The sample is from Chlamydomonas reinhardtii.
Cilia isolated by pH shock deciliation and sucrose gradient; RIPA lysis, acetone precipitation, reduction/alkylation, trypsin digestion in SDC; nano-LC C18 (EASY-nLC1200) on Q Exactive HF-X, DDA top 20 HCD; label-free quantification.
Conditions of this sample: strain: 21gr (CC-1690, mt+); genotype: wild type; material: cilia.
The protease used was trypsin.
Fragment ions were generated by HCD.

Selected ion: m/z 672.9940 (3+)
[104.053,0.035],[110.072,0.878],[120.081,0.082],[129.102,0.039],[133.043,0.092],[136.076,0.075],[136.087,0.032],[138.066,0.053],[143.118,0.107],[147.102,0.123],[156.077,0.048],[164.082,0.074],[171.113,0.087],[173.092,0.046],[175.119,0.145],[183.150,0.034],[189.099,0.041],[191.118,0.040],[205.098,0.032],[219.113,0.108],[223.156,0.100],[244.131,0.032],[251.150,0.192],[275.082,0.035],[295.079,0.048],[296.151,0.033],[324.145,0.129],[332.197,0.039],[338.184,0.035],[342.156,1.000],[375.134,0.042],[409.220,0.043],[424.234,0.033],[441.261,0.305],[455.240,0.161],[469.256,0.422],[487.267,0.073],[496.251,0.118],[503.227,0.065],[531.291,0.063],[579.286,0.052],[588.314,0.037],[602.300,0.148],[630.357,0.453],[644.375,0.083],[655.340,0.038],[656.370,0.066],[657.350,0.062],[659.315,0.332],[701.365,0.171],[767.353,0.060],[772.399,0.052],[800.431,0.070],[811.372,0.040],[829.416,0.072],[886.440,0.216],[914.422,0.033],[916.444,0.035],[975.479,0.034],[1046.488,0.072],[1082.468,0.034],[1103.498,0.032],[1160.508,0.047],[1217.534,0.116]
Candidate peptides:
1) KC[+57.0215]DVVVVGGGC[+57.0215]GGIYSAYR: very high, 99%
Elemental formula: C86H137N25O27S2 | Theoretical neutral mass: 2015.9557 Da | Error: +2.2 ppm | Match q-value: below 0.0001
Assigned peaks:
ion	m/z
y1	175.119
y2	338.184
y3	409.220
y4	496.251
y5	659.315
y6	772.399
y7	829.416
y8	886.440
y10	1103.498
y11	1160.508
y12	1217.534
b4	503.227
b5	602.300
b6	701.365
b7	800.431
int. GGC[+57.0215]	275.082
int. C[+57.0215]DV	375.134
imm C(cam)	133.043
imm Y	136.076